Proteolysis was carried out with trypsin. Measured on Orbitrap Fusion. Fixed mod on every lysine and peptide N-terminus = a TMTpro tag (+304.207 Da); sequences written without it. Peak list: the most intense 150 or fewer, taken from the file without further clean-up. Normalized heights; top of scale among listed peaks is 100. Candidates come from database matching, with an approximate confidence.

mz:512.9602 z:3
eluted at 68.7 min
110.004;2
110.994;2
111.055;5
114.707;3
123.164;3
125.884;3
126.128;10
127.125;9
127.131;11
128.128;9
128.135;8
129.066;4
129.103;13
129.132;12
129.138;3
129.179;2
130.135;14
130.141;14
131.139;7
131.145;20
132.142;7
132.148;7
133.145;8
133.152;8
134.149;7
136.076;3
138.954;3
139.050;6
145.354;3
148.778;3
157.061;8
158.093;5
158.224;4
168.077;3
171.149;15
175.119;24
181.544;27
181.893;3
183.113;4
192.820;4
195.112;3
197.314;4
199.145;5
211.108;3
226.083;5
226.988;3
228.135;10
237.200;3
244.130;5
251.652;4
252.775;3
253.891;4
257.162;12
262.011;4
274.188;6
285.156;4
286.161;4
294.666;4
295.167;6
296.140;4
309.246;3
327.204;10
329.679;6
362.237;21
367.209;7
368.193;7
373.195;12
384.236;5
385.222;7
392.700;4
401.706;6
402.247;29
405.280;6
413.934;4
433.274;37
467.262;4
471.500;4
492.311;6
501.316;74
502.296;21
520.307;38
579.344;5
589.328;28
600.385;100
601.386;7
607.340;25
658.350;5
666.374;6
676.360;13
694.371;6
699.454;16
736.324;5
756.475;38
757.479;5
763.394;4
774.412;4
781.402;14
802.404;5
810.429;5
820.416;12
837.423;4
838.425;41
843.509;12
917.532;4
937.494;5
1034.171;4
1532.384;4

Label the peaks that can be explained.
| m/z | ion |
|---|---|
| 175.119 | y1 +R |
| 274.188 | y2 +V |
| 402.247 | y3 +Q |
| 501.316 | y4 +V |
| 600.385 | y5 +V |
| 699.454 | y6 +V |
| 756.475 | y7 +G |
| 843.509 | y8 +S |
| 362.237 | b1 +G |
| 433.274 | b2 +A |
| 520.307 | b3 +S |
| 607.340 | b4 +S |
| 694.371 | b5 +S |
| 781.402 | b6 +S |
| 838.425 | b7 +G |
| 937.494 | b8 +V |
| 158.093 | y1-NH3 |
| 257.162 | y2-NH3 |
| 384.236 | y3-H2O |
| 385.222 | y3-NH3 |
| 502.296 | b3-H2O |
| 589.328 | b4-H2O |
| 676.360 | b5-H2O |
| 763.394 | b6-H2O |
| 820.416 | b7-H2O |
| 405.280 | a2 |
| 492.311 | a3 |
| 579.344 | a4 |
| 666.374 | a5 |
| 810.429 | a7 |
| 171.149 | internal VV-CO |
| 199.145 | internal VV |
| 228.135 | internal VQ |
| 244.130 | internal SGV |
| 327.204 | internal VVQ |
| 126.128 | tag reporter |
| 127.125 | tag reporter |
| 127.131 | tag reporter |
| 128.128 | tag reporter |
| 128.135 | tag reporter |
| 129.132 | tag reporter |
| 129.138 | tag reporter |
| 130.135 | tag reporter |
| 130.141 | tag reporter |
| 131.139 | tag reporter |
| 131.145 | tag reporter |
| 132.142 | tag reporter |
| 132.148 | tag reporter |
| 133.145 | tag reporter |
| 133.152 | tag reporter |
| 134.149 | tag reporter |
| 601.386 | y5 M+1 |
| 757.479 | y7 M+1 |

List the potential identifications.
GASSSSGVVVQVR
Confidence: near certain

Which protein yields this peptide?
Protein stum homolog (Stum, Q0VBF8), residues 24 to 36.